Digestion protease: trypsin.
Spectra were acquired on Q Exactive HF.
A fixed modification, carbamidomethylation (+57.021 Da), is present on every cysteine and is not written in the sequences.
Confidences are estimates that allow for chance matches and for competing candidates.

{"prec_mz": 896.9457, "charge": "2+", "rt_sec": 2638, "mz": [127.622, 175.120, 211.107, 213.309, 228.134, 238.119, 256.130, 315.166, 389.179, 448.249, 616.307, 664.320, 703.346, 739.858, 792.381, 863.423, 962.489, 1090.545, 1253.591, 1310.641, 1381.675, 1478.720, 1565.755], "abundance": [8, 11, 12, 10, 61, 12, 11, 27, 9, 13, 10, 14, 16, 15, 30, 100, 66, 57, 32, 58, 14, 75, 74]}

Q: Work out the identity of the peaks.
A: y1 +R = 175.120; y4 +ATT = 448.249; y6 +TD = 664.320; y7 +Q = 792.381; y8 +A = 863.423; y9 +V = 962.489; y10 +Q = 1090.545; y11 +Y = 1253.591; y12 +G = 1310.641; y13 +A = 1381.675; y14 +P = 1478.720; y14++ = 739.858; y15 +S = 1565.755; b2 +VQ = 228.134; b3 +S = 315.166; b7 = 703.346; b2-NH3 = 211.107; internal SPA-H2O = 238.119; internal SPA = 256.130; internal PAGY = 389.179; internal PAGYQV = 616.307

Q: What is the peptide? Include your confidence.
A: {"VQSPAGYQVAQTDATTR": "secure, 99%"}